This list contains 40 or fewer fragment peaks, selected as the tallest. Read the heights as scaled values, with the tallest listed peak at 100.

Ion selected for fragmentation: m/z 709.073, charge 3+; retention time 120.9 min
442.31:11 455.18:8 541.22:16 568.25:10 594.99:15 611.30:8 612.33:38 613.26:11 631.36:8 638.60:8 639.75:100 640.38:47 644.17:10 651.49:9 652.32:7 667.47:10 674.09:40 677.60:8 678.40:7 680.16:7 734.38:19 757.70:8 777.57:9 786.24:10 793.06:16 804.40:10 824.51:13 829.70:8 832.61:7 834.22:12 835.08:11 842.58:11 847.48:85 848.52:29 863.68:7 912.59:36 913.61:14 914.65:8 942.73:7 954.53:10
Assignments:
ion	m/z
y4	442.31
y5	541.22
y6	612.33
y6 13C	613.26
y12++	639.75
b11++	651.49
b6	734.38
b13++	757.70
b14++	793.06
y8	824.51
b15++	842.58
b7	847.48
b7 13C	848.52
b17++	942.73
Peptide call: IHQIELIPNDQLVAVISGR[Label:13C(6)15N(4)] (90%)
PTMs: a heavy SILAC label on R19 | Chemical formula: C88[13C]6H159N23[15N]4O28 | Theoretical neutral mass: 2124.1931 Da | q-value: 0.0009 | Measured neutral mass: 2124.197 Da | Stretches of unproven order: I1-L6, P8-Q11, L12-V13, I16-S17, G18-R19

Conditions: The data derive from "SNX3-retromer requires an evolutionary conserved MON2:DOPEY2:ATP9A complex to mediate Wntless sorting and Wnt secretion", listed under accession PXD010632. organism=Homo sapiens. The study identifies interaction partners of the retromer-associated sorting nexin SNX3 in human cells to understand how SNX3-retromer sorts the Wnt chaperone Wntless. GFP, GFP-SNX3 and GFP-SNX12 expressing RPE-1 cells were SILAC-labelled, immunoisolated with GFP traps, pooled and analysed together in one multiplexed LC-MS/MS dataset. The protease here was trypsin. Note that the data were acquired on LTQ Orbitrap Velos with CID fragmentation. Fragment m/z values are accurate only to about 0.5.